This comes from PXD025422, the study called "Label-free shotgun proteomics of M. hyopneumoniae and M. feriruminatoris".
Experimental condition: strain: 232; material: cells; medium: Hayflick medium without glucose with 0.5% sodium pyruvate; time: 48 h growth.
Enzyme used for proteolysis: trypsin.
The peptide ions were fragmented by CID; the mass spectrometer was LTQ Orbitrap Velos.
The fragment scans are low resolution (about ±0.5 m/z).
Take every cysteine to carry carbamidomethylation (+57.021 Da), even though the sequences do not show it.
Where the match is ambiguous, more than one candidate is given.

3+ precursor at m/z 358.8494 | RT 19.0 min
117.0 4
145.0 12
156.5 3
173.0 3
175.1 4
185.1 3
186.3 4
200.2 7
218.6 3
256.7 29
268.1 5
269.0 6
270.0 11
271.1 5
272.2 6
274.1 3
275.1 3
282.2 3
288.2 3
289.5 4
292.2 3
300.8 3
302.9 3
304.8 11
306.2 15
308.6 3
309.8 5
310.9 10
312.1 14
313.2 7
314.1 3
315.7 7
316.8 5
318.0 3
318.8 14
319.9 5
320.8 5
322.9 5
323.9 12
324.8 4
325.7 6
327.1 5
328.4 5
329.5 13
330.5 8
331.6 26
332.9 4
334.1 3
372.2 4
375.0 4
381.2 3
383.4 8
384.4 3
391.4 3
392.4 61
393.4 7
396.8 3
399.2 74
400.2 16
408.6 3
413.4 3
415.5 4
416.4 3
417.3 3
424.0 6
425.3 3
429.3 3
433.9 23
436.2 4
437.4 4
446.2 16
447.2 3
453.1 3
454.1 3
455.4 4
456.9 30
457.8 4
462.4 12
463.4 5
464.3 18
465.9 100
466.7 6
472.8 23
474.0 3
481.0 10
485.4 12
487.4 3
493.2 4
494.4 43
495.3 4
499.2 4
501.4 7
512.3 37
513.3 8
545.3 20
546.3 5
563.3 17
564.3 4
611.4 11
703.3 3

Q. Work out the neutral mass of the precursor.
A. 1073.526 Da, i.e. (m/z − 1.00728) × 3.

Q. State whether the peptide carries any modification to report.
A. Yes. On the peptide: oxidation on M3.

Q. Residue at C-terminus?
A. Arginine, i.e. R.

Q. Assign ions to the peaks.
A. 175.1 is y_1 +R, 312.1 is y_2 +H, 399.2 is y_3 +S, 512.3 is y_4 +I, 256.7 is y_4(2+), 611.4 is y_5 +V, 306.2 is y_5(2+), 392.4 is y_7(2+) +TA, 465.9 is y_8(2+) +M[Oxidation], 494.4 is y_9(2+) +G, 145.0 is b_2 +SG, 464.3 is b_5 +M[Oxidation]TA, 563.3 is b_6 +V, 383.4 is y_7-H2O(2+), 485.4 is y_9-H2O(2+), 446.2 is b_5-H2O, 400.2 is y_3 13C, 447.2 is b_5-H2O 13C, 513.3 is y_4 13C, 564.3 is b_6 13C

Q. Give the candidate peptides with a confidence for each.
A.
#1 SGM[Oxidation]TAVISHR: near certain

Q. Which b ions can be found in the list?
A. b2, b5 and b6.

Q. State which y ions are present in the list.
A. y1, y2, y3, y4, y5, y7, y8 and y9.

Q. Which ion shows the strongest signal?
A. The peak at m/z 465.9 is assigned to y_8(2+), which represents the last 8 residues (MTAVISHR), charge 2+.

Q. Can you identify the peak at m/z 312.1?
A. The peak at m/z 312.1 is the ion y_2, which here means the last 2 residues (HR), charge 1+.